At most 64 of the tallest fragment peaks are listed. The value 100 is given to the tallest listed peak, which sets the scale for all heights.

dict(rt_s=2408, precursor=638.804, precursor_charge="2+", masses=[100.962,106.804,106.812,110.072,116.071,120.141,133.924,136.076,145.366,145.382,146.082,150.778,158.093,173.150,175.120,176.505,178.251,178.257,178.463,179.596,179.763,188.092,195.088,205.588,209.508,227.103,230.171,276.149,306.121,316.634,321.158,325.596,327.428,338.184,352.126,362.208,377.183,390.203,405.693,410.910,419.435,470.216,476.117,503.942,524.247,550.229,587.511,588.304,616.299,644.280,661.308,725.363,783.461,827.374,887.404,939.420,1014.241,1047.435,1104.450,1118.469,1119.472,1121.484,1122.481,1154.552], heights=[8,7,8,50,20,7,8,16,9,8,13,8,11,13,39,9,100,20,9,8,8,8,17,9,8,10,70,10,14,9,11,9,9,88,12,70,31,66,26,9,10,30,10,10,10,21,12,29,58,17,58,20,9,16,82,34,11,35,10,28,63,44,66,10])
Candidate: (tmt)-C(cam)PEHGEYR 98%
PTMs: a TMT 6/10/11-plex tag on the N-terminus and carbamidomethylation on C1; Chemical formula: C51[13C]4H82N15[15N]O17S; Neutral mass: 1275.593 Da; Residues the ladder does not order: P2-E3
Fragment assignments: y2+ 338.184; y7+ 887.404; a1+ 362.208; tag ion 230.171; b1+ 390.203; y5+ 661.308; b3+ 616.299; imm(H) 110.072; y1+ 175.120; b6+ 939.420; b4++ 377.183; b6++ 470.216; a3+ 588.304; b5++ 405.693; int PEHGE 550.229; y5-NH3+ 644.280; int HG 195.088; imm(Y) 136.076; y2-NH3+ 321.158; y1-NH3+ 158.093; y4+ 524.247; int PE 227.103

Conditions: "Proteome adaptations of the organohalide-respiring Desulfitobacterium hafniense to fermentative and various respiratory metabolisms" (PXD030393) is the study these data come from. The sample was prepared from Desulfitobacterium hafniense DCB-2. The sample: strain: DCB-2; material: cells; extract: OFF-Gel peptide fraction; fraction: 05. The digesting enzyme was trypsin. Fragmentation by HCD; spectra measured on Orbitrap Fusion Lumos.